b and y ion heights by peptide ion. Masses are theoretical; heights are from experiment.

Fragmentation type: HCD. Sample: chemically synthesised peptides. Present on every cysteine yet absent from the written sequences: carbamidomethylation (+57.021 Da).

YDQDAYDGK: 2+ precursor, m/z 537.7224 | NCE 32
(204.134,400) y2
(279.098,420) b2
(319.161,989) y3
(407.156,380) b3
(482.225,360) y4
(553.262,330) y5
(593.220,140) b5
(668.289,939) y6
(796.347,380) y7
(911.374,999) y8

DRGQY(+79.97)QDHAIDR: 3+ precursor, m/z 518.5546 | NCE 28
(175.119,896) y1
(272.135,176) b2
(290.146,103) y2
(306.167,734) y5^2
(350.626,59) b5^2
(363.680,132) y6^2
(403.230,470) y3
(457.215,206) b4
(474.267,940) y4
(540.698,617) b8^2
(549.224,103) y8^2
(576.217,338) b9^2
(611.326,235) y5
(632.759,308) b10^2
(641.764,485) y10^2
(690.272,999) b11^2
(700.245,162) b5
(726.353,235) y6
(828.304,162) b6
(943.331,631) b7

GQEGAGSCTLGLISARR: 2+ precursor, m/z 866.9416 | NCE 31
(175.119,629) y1
(186.087,400) b2
(315.130,100) b3
(372.151,50) b4
(443.188,70) b5
(489.289,70) y4
(573.824,50) y10^2
(602.373,80) y5
(617.340,60) y11^2
(645.851,100) y12^2
(681.370,110) y13^2
(709.880,999) y14^2
(772.479,70) y7
(774.402,180) y15^2
(838.431,50) y16^2
(885.563,80) y8
(1244.594,60) b13
(1290.695,100) y12
(1558.764,180) b16

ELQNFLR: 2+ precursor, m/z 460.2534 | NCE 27
(175.119,370) y1
(243.134,80) b2
(288.203,340) y2
(339.190,80) y5^2
(395.732,40) y6^2
(435.271,350) y3
(549.314,999) y4
(677.373,809) y5
(790.457,20) y6

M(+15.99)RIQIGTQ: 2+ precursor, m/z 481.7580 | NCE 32
(147.076,999) y1
(248.124,280) y2
(273.147,190) b4^2
(304.144,100) b2
(305.146,70) y3
(408.240,100) y7^2
(408.723,60) b7^2
(417.228,110) b3
(418.230,60) y4
(545.286,809) b4
(546.288,190) y5
(658.370,470) b5
(659.372,160) y6
(715.392,430) b6
(816.440,340) b7

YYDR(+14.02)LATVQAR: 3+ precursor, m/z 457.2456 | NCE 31
(175.119,80) y1
(246.156,40) y2
(306.642,20) b4^2
(327.134,10) b2
(374.215,170) y3
(464.788,210) y8^2
(473.283,120) y4
(522.301,569) y9^2
(574.331,170) y5
(603.833,999) y10^2
(612.278,30) b4
(645.368,80) y6
(725.362,20) b5
(758.452,50) y7
(796.399,40) b6
(897.446,40) b7

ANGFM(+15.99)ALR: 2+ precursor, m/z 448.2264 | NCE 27
(175.119,260) y1
(186.087,390) b2
(243.109,120) b3
(253.641,50) y4^2
(288.203,160) y2
(327.176,100) y5^2
(355.686,70) y6^2
(359.240,569) y3
(412.708,120) y7^2
(506.276,999) y4
(653.344,240) y5
(710.365,929) y6
(824.408,60) y7

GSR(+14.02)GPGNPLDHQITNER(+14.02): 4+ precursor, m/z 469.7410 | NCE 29
(189.135,90) y1
(315.178,30) b3
(318.177,10) y2
(320.662,40) b7^2
(369.188,50) b8^2
(372.199,90) b4
(412.883,350) y10^3
(432.220,100) y3
(456.238,140) y7^2
(469.252,210) b5
(513.752,210) y8^2
(526.273,350) b6
(533.268,300) y4
(551.773,10) b11^2
(570.294,190) y9^2
(615.802,10) b12^2
(618.820,999) y10^2
(640.316,330) b7
(646.352,220) y5
(704.352,40) y12^2
(774.410,160) y6
(911.469,50) y7
(1026.496,70) y8

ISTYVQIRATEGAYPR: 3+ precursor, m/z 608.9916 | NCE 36
(175.119,90) y1
(201.123,120) b2
(272.172,70) y2
(435.235,20) y3
(510.765,50) y9^2
(563.294,190) y5
(564.303,20) b5
(567.307,100) y10^2
(631.336,270) y11^2
(631.841,150) b11^2
(680.870,410) y12^2
(692.336,30) y6
(762.402,410) y13^2
(793.384,30) y7
(805.445,190) b7
(812.926,679) y14^2
(856.442,999) y15^2
(864.421,130) y8

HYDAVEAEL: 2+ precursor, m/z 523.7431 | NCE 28
(132.102,480) y1
(261.145,100) y2
(293.635,70) b5^2
(301.130,150) b2
(332.182,50) y3
(358.156,140) b6^2
(393.674,50) b7^2
(416.156,50) b3
(487.194,240) b4
(586.262,539) b5
(631.330,20) y6
(715.305,999) b6
(786.342,929) b7
(915.384,569) b8